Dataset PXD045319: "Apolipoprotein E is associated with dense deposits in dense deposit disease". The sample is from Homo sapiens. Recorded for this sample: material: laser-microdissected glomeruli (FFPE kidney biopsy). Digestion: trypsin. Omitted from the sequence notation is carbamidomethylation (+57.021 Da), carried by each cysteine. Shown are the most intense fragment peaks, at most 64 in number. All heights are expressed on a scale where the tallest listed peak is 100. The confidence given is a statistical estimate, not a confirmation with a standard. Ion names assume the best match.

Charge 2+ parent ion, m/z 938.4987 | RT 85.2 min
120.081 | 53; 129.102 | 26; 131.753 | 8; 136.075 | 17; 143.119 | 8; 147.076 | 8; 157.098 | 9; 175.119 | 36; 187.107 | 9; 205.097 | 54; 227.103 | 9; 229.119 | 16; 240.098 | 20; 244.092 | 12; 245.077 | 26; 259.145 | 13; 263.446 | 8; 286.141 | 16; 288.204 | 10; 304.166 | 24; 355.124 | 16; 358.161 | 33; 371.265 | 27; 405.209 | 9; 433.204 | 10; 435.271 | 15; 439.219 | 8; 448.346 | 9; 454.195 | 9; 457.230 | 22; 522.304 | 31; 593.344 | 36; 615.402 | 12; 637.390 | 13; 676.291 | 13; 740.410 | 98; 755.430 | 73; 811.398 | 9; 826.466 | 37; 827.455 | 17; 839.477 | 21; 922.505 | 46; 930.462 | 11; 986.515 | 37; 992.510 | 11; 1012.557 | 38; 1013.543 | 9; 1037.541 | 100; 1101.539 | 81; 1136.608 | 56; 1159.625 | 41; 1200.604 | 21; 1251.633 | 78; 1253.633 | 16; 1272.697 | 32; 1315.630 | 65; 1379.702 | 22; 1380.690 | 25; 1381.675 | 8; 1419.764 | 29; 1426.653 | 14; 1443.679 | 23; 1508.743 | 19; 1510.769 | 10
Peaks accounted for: y3 +PLK(+14.02) at 371.27 | y7 at 755.43 | y8 +A at 826.47 | y10 +FW at 1159.63 | y11 +I at 1272.70 | y12 +F at 1419.76 | b2 +ED at 245.08 | b3 +L at 358.16 | b4 +V at 457.23 | y1-H2O at 143.12 | b4-H2O at 439.22 | b10-H2O at 1200.60 | imm F at 120.08
ID: EDLVFIFWAPESAPLK(+14.02)
Confidence: 0.55
Could also be: EDLVFIFWAPE(+14.02)SAPLK 0.10